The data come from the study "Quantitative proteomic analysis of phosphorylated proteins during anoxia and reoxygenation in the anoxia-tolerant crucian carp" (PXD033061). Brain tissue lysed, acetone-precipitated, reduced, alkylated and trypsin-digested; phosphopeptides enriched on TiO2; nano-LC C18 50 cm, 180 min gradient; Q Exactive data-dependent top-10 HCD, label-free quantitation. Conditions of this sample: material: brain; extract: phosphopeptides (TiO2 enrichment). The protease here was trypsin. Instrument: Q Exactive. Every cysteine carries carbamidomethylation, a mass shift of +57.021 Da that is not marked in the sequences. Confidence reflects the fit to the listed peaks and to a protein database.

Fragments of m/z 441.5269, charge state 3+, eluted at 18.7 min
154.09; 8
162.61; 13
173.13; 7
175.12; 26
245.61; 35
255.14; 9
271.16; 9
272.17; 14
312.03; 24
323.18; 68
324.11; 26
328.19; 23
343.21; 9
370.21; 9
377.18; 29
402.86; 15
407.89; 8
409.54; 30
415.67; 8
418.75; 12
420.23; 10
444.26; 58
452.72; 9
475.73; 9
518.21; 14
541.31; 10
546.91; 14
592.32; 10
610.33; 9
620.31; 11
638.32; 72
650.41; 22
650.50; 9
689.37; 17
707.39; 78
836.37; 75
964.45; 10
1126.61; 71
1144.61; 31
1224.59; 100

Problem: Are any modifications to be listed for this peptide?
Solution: Yes, this peptide carries phosphorylation on S2 and phosphorylation on S6.

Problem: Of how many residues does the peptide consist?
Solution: Residues: 11.

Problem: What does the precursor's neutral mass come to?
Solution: 1321.559 Da; that is (m/z − 1.00728) times 3.

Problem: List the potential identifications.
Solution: RS(ph)PPPS(ph)PTAPR
Assignment confidence: 0.99
Competing matches: none

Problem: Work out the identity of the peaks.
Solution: 175.12: y1+, 255.14: y2-NH3+, 271.16: y5++, 272.17: y2+, 323.18: b3-H3PO4+, 324.11: b2+, 343.21: y3+, 420.23: b4-H3PO4+, 444.26: y4+, 518.21: b4+, 541.31: y5+, 610.33: y6-H3PO4+, 707.39: y7-H3PO4+